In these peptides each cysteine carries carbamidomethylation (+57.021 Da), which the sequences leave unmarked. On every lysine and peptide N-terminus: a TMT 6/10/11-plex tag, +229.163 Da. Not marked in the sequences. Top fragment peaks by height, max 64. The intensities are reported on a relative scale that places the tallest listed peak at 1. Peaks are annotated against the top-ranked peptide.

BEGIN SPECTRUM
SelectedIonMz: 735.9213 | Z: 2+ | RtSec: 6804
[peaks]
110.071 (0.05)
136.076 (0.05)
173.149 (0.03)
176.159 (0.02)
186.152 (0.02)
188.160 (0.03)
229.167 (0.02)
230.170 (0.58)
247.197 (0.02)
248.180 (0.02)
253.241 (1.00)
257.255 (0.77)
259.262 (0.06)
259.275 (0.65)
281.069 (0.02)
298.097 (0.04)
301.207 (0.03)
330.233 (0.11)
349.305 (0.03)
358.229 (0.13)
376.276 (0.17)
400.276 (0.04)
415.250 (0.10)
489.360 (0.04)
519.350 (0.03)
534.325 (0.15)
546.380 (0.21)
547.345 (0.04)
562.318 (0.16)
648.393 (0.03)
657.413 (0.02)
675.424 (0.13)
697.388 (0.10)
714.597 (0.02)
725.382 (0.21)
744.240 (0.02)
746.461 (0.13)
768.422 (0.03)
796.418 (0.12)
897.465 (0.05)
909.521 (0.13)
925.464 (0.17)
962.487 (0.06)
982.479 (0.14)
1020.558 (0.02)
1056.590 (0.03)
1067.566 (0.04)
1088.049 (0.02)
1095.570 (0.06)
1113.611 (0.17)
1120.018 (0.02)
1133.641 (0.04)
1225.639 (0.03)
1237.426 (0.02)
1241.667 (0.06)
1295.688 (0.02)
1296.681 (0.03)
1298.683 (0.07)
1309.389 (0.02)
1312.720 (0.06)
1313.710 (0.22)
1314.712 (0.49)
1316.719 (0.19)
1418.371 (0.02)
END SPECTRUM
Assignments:
m/z 376.28: y1 +K
m/z 489.36: y2 +L
m/z 546.38: y3 +G
m/z 675.42: y4 +E
m/z 746.46: y5 +A
m/z 909.52: y6 +Y
m/z 1056.59: y7 +F
m/z 1113.61: y8 +G
m/z 358.23: b1 +Q
m/z 415.25: b2 +G
m/z 562.32: b3 +F
m/z 725.38: b4 +Y
m/z 796.42: b5 +A
m/z 925.46: b6 +E
m/z 982.48: b7 +G
m/z 1095.57: b8 +L
m/z 657.41: y4-H2O
m/z 330.23: a1
m/z 534.33: a3
m/z 697.39: a4
m/z 768.42: a5
m/z 897.47: a6
m/z 1067.57: a8
m/z 136.08: immonium Y
m/z 230.17: whole tag
Leading candidate: QGFYAEGLK (0.99)
Modifications: only the fixed ones
Formula: C63[13C]8H109N13[15N]2O18
Theoretical neutral mass: 1469.8284 Da
Precursor error: -0.2 ppm
Bonds covered: 8 of 8
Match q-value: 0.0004
Protein match: Kinesin-like protein 6 (MGAL_10B076304, A0A8B6FW02)
Organism: Mytilus galloprovincialis
Neutral mass: 1469.828 Da
Residues the ladder does not order: none

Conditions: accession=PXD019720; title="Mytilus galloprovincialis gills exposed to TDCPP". Biological source: Mytilus galloprovincialis. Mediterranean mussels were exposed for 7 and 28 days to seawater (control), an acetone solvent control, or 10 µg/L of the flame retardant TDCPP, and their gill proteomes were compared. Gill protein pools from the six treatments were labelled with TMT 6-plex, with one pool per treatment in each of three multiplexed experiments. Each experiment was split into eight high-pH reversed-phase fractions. Sample details: run type: fraction series; material: gills; mixed conditions: control, solvent control (acetone) and TDCPP 10 µg/L at 7 and 28 days; extract: high pH reversed-phase peptide fraction; fraction: fraction 5. Proteolysis: trypsin. Mass spectrometer used: LTQ Orbitrap Elite.